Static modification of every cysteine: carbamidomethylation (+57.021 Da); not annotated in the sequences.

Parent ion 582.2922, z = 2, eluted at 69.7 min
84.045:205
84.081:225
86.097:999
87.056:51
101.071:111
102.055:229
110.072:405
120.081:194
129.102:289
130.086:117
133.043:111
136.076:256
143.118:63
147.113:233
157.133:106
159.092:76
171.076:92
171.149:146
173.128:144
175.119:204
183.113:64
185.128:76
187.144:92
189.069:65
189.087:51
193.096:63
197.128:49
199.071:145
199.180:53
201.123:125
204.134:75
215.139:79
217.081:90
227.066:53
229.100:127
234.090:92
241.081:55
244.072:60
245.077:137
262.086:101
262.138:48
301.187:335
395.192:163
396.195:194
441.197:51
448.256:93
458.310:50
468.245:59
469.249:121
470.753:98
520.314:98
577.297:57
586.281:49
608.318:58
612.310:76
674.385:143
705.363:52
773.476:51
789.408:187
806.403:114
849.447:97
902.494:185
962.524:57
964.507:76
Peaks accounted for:
175.119: y1+ +R
458.310: y4+ +VAL
674.385: y6+ +SE
789.408: y7+ +D
902.494: y8+ +L
262.086: b2+ +CT
244.072: b2-H2O+
133.043: a1+
234.090: a2+
84.045: imm. E-H2O
86.097: imm. L/I
102.055: imm. E
Top candidate: CTLDSEVALR
Probability: 99%
Runners-up: none
Modified residues: only the fixed ones
Chemical formula: C47H82N14O18S
Calculated mass: 1162.5652 Da
Error: +4.0 ppm
Protein: Oxidoreductase NAD-binding domain-containing protein 1 (Oxnad1, Q8VE38)
Species: Mus musculus
Neutral mass: 1162.570 Da
Order not fixed by the main ion series: C1-T2, S5-E6, V7-L9

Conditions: Sample from Mus musculus. Sample conditions: genotype: wild type. Proteolysis was carried out with trypsin. Acquisition: HCD on Q Exactive Plus.